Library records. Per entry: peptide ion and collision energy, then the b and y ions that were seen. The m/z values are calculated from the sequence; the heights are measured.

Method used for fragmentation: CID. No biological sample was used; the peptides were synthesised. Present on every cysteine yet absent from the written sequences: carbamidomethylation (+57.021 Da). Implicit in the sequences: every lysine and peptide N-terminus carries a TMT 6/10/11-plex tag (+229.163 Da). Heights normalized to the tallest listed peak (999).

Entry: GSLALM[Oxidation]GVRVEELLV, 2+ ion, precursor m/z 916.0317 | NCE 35
487.308 <67> (b3)
558.345 <133> (b4)
671.429 <133> (b5)
672.881 <67> (y12++)
679.887 <133> (b11++)
701.408 <67> (y6)
729.423 <133> (y13++)
744.408 <333> (b12++)
800.950 <466> (b13++)
857.509 <999> (y7)
875.486 <266> (b7)

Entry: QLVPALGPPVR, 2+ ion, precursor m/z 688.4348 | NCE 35
358.229 <340> (b1)
468.293 <40> (y4)
471.313 <470> (b2)
509.824 <10> (y10++)
525.314 <70> (y5)
570.381 <649> (b3)
638.398 <30> (y6)
667.434 <30> (b4)
709.436 <20> (y7)
738.471 <80> (b5)
806.488 <999> (y8)
851.555 <100> (b6)
905.557 <270> (y9)
908.577 <170> (b7)
1018.641 <310> (y10)
1201.751 <30> (b10)

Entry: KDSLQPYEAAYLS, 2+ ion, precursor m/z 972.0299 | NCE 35
564.345 <10> (b6++)
587.428 <20> (b1)
645.877 <50> (b7++)
702.455 <110> (b2)
710.398 <250> (b8++)
745.916 <380> (b9++)
781.435 <859> (b10++)
789.487 <20> (b3)
862.967 <999> (b11++)
902.571 <40> (b4)
913.430 <50> (y8)
919.509 <519> (b12++)
1030.630 <280> (b5)
1290.746 <20> (b7)
1419.788 <30> (b8)
1490.826 <10> (b9)
1561.863 <20> (b10)

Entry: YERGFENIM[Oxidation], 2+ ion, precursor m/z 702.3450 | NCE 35
279.137 <20> (y2)
393.234 <50> (b1)
441.711 <30> (y7++)
506.232 <360> (y8++)
522.223 <100> (y4)
563.280 <500> (b7++)
619.822 <999> (b8++)
678.377 <70> (b3)
735.399 <20> (b4)
882.467 <90> (b5)
1011.510 <100> (b6)
1125.553 <90> (b7)
1238.637 <90> (b8)